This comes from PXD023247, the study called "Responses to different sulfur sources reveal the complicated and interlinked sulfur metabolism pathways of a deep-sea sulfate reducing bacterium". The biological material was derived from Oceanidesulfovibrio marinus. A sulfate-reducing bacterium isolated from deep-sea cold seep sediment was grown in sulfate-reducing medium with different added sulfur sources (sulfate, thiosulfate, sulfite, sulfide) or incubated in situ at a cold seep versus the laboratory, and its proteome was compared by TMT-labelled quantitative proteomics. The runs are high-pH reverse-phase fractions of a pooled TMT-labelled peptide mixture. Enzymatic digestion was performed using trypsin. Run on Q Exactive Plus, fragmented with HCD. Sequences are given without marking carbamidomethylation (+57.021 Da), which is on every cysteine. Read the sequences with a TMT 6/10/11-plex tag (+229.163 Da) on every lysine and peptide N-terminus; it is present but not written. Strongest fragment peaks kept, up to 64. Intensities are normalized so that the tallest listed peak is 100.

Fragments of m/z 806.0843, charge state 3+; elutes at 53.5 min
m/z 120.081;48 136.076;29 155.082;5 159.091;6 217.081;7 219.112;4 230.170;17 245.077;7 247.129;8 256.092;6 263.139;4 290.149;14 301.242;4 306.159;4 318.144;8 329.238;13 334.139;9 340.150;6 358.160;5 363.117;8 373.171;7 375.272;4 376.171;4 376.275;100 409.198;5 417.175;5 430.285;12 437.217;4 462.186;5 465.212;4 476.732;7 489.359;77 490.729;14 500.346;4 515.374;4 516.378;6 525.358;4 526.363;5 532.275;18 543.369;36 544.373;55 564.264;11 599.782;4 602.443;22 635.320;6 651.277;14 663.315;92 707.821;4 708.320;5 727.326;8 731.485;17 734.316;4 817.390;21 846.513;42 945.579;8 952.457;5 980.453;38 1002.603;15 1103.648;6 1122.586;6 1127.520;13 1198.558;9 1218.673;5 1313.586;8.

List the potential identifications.
ACAMPGYFADTGVDELLK
Est. probability: 99%

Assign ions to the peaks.
* 376.275 = y1
* 663.315 = b4
* 489.359 = y2
* 120.081 = immonium F
* 846.513 = y5
* 980.453 = b7
* 136.076 = immonium Y
* 602.443 = y3
* 817.390 = b6
* 532.275 = b3
* 731.485 = y4
* 230.170 = cleaved tag
* 1002.603 = y7
* 651.277 = internal PGYFAD
* 1127.520 = b8
* 1198.558 = b9
* 334.139 = internal FAD
* 318.144 = internal PGY
* 945.579 = y6
* 1313.586 = b10
* 363.117 = internal CAM
* 217.081 = internal DT
* 245.077 = internal DE
* 373.171 = internal DTGV
* 635.320 = a4
* 340.150 = internal DEL-H2O
* 1103.648 = y8
* 358.160 = internal DEL
* 952.457 = a7
* 1218.673 = y9
* 155.082 = internal PG
* 465.212 = internal PGYF
* 219.112 = internal FA

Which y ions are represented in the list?
y1, y2, y3, y4, y5, y6, y7, y8 and y9.

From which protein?
Probable chemoreceptor glutamine deamidase CheD (cheD, A0A6P1ZDF4), residues 57 to 74.